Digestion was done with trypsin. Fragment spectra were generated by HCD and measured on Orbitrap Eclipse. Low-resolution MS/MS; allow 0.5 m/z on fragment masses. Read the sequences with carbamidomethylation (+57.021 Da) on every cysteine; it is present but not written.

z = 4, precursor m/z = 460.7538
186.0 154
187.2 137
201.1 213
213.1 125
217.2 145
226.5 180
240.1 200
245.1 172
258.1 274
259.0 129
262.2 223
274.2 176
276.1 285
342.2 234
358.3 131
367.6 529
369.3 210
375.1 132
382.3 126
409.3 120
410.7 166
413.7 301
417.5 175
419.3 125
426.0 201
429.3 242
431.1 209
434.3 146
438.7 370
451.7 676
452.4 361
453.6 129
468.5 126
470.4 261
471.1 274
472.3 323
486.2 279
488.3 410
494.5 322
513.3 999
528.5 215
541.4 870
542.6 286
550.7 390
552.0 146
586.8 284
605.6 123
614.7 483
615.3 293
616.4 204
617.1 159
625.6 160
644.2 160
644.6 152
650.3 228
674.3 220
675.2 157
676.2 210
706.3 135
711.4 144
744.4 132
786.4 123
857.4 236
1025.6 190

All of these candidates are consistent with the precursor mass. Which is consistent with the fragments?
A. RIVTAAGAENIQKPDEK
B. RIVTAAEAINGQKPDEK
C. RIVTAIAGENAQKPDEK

RIVTAAGAENIQKPDEK, labeled A. Count the b and y ions that match: 18 for A, 15 for B and 14 for C.

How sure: 0.99
Interpreted peaks:
m/z 276.1: y2
m/z 367.6: y9^3
m/z 369.3: b3
m/z 429.3: y7^2
m/z 470.4: b4
m/z 486.2: y8^2
m/z 488.3: y4
m/z 541.4: b5
m/z 542.6: b5 M+1
m/z 550.7: y9^2
m/z 614.7: y11^2
m/z 616.4: y5
m/z 650.3: y12^2
m/z 744.4: y6
m/z 857.4: y7